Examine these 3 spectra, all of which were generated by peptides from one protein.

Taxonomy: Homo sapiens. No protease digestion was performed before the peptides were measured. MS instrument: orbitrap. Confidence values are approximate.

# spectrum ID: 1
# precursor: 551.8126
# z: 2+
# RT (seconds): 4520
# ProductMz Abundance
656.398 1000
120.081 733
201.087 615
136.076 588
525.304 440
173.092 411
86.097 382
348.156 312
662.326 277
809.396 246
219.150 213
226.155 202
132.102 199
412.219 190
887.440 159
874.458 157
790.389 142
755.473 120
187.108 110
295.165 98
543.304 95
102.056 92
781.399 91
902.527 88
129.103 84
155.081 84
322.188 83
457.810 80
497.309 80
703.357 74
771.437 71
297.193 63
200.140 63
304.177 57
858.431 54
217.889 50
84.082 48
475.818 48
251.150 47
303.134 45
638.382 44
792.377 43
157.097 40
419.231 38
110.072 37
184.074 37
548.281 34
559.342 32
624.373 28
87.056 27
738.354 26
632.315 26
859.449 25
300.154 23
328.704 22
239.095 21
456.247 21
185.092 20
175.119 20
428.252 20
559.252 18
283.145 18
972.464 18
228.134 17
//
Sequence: AEFVPKADLL, 98%
Annotation: imm(K-NH3) at 84.082; imm(L/I) at 86.097; imm(E) at 102.056; imm(F) at 120.081; y1 at 132.102; a2 at 173.092; internal-KA at 200.140; b2 at 201.087; internal-PK at 226.155; internal-PKA at 297.193; internal-ADL at 300.154; y6²⁺ at 328.704; b3 at 348.156; internal-PKAD at 412.219; internal-KADL at 428.252; internal-PKADL at 525.304; precursor-NH3²⁺ at 543.304; y5 at 559.342; y6-H2O at 638.382; y6 at 656.398; y7 at 755.473; b8 at 858.431; y8 at 902.527

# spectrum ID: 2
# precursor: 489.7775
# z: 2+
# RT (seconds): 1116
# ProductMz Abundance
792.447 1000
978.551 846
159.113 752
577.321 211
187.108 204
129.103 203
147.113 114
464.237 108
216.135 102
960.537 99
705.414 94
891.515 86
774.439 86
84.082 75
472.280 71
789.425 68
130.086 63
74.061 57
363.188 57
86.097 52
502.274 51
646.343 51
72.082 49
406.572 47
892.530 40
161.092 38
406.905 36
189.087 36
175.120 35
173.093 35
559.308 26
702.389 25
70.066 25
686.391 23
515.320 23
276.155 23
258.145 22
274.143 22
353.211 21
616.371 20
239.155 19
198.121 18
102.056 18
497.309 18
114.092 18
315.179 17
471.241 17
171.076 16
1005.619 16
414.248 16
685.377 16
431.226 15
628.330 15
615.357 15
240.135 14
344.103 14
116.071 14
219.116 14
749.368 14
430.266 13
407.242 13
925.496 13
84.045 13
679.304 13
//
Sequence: SVSKLTSEK, 99%
Annotation: imm(V) at 72.082; imm(T) at 74.061; imm(E-H2O) at 84.045; imm(K-NH3) at 84.082; imm(L/I) at 86.097; imm(E) at 102.056; y1-H2O at 129.103; y1-NH3 at 130.086; y1 at 147.113; a2 at 159.113; internal-TS-CO at 161.092; internal-TS-H2O at 171.076; b2 at 187.108; internal-TS at 189.087; internal-SK at 216.135; y2-H2O at 258.145; b3 at 274.143; y2 at 276.155; y6²⁺ at 353.211; y3 at 363.188; internal-SKLT at 430.266; y4 at 464.237; b5-H2O at 497.309; b5 at 515.320; y5-H2O at 559.308; y5 at 577.321; b6 at 616.371; y6 at 705.414; y7-H2O at 774.439; y7 at 792.447; y8 at 891.515; precursor at 978.551

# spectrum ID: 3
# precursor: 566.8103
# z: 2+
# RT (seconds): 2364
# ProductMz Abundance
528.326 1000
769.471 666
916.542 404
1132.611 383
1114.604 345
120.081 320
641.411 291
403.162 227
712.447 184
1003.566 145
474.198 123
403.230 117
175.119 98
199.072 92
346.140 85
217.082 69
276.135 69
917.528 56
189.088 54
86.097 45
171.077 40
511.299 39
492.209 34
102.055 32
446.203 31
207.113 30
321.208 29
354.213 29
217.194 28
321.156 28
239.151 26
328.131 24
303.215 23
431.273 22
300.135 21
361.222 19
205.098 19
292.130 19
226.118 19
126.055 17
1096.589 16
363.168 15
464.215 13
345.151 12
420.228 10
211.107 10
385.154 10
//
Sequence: ESFGALPQKR, 99%
Annotation: imm(L/I) at 86.097; a1 at 102.055; imm(F) at 120.081; y1 at 175.119; a2 at 189.088; b2-H2O at 199.072; internal-FG at 205.098; b2 at 217.082; internal-PQ at 226.118; internal-FGA at 276.135; internal-SFG at 292.130; y2 at 303.215; y5²⁺ at 321.208; b3-H2O at 346.140; internal-PQK at 354.213; internal-SFGA at 363.168; b4-H2O at 403.162; y3 at 431.273; a5 at 464.215; b5-H2O at 474.198; b5 at 492.209; y4-NH3 at 511.299; y4 at 528.326; y5 at 641.411; y6 at 712.447; y7 at 769.471; y8 at 916.542; y9 at 1003.566; precursor at 1132.611

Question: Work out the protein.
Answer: Formin-1 (FMN1, Q68DA7).

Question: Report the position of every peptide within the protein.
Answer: ESFGALPQKR (167-176), AEFVPKADLL (362-371), SVSKLTSEK (1384-1392).

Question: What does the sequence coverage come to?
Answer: Residue count: 29 covered of 1419 total (2%).